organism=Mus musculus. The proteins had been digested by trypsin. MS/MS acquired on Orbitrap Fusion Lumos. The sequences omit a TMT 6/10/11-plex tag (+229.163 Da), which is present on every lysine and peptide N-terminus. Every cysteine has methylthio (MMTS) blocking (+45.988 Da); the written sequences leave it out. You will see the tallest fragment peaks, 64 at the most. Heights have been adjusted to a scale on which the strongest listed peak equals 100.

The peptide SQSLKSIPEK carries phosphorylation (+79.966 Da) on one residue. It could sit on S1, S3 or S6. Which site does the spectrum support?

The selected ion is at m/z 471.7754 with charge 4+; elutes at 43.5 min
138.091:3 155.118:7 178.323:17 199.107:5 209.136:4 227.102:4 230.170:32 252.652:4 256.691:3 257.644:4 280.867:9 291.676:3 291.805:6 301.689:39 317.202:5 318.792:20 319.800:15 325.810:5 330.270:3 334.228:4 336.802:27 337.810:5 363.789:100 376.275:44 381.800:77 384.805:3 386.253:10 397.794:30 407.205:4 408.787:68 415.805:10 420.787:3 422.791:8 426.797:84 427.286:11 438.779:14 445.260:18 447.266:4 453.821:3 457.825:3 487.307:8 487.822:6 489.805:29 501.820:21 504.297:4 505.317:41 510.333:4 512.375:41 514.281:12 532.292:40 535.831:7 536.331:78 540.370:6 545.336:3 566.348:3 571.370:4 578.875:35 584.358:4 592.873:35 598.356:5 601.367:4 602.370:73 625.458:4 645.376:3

The modification is placed on S6, which gives SQSLKS[+79.9663]IPEK. Checked against b5^2 at 501.820, b3 at 532.292 and b4 at 645.376: S6 fits, no fit for S3. What is seen for b2 at 445.260, b5^2 at 501.820 and b3 at 532.292 fits S6 and does not fit S1.

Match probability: 0.99
Ions assigned: 536.331 -> b6-H3PO4^2, 602.370 -> y3, 376.275 -> y1, 505.317 -> y2, 532.292 -> b3, 301.689 -> y3^2, 592.873 -> b7-H3PO4^2, 230.170 -> cleaved tag, 501.820 -> b5^2, 445.260 -> b2, 514.281 -> b3-H2O, 487.307 -> y2-H2O, 317.202 -> b1, 571.370 -> y6-H3PO4^2, 584.358 -> y3-H2O, 504.297 -> a3, 645.376 -> b4